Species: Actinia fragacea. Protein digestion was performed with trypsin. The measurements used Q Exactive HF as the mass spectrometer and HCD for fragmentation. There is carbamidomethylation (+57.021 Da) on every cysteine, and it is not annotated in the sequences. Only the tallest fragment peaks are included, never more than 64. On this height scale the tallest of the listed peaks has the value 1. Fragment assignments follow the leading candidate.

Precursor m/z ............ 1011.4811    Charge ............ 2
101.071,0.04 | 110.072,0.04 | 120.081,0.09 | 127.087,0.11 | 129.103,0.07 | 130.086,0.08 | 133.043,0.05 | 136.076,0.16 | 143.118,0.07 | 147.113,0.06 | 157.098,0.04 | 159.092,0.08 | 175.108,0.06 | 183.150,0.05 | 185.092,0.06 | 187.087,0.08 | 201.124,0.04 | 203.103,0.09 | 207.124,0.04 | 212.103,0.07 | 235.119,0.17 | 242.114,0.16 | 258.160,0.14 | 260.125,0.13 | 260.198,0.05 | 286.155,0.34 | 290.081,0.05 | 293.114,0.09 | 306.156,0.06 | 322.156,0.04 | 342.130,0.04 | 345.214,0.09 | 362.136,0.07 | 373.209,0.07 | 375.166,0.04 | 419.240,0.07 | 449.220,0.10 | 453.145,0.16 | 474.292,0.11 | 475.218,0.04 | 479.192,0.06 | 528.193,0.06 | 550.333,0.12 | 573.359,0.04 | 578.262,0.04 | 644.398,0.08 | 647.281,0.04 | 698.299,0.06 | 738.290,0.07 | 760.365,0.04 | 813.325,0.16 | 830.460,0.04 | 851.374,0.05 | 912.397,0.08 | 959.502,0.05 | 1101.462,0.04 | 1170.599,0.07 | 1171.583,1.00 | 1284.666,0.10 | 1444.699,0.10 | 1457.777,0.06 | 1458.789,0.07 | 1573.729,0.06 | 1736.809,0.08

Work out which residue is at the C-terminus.
K (lysine).

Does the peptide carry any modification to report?
Yes. Mods: deamidation on N11.

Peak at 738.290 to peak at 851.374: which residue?
The gap is 113.084, which matches leucine or isoleucine (L/I), residue mass 113.084.

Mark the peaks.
{"129.103": "y1-H2O+", "130.086": "y1-NH3+", "133.043": "immonium C(cam)", "136.076": "immonium Y", "147.113": "y1+", "159.092": "immonium W", "258.160": "a2+", "260.198": "y2+", "286.155": "b2+", "290.081": "internal EC", "293.114": "internal YE", "342.130": "internal PDE", "449.220": "b3+", "453.145": "internal YEC", "474.292": "y4+", "479.192": "internal WYE", "528.193": "internal PDEAN(deam)", "573.359": "y5+", "578.262": "b4+", "644.398": "y6+", "738.290": "b5+", "830.460": "y8+", "851.374": "b6+", "959.502": "y9+", "1171.583": "y11+", "1284.666": "y12+", "1444.699": "y13+", "1573.729": "y14+", "1736.809": "y15+"}

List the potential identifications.
VWYECIPDEAN(deam)AVDVLK
Conf.: high

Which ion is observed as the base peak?
You are looking at y11+ at m/z 1171.583, which corresponds to the last 11 residues (PDEANAVDVLK), charge 1+.

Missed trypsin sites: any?
No.